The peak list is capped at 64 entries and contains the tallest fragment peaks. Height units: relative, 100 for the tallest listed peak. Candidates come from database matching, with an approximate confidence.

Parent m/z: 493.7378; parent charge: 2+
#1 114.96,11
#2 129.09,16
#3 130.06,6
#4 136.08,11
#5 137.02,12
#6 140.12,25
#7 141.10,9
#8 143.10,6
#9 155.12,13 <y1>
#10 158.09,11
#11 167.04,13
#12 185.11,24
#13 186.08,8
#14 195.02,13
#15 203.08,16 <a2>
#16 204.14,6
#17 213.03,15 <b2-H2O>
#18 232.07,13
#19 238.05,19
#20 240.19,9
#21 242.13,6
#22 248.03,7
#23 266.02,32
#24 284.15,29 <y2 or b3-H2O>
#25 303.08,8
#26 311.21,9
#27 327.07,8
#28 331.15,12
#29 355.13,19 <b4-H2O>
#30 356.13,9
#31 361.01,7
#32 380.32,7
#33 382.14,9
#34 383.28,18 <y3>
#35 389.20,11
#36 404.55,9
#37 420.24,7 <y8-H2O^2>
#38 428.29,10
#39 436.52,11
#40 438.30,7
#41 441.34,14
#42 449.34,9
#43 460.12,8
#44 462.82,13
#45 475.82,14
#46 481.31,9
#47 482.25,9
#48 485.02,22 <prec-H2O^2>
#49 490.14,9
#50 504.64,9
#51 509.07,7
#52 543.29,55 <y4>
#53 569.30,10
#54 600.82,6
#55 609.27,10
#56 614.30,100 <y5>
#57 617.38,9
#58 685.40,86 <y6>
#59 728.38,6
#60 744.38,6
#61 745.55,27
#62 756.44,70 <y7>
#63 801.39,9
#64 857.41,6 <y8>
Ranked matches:
* ETAAAC(+57.02)VEK(+8.01): 0.99
Modified residues: carbamidomethylation on C6 and a heavy SILAC label on K9 | Molecular formula: C33[13C]6H67N9[15N]2O16S | Protein: Translin (TSN, Q15631) | Position in protein: 220-228 | Organism: Homo sapiens

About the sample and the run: The sample is from Homo sapiens. Conditions of this sample: strain: HEK293 Flp-In T-REx; material: whole cell lysate; medium: SILAC DMEM high glucose with 10% dialyzed FBS; time: 72 h after siRNA transfection; silac mix: TRABD siRNA versus non-targeting siRNA. enzyme=trypsin. Fragmentation was carried out by HCD, with Orbitrap Ascend as the instrument. The fragment scans are low resolution (about ±0.5 m/z).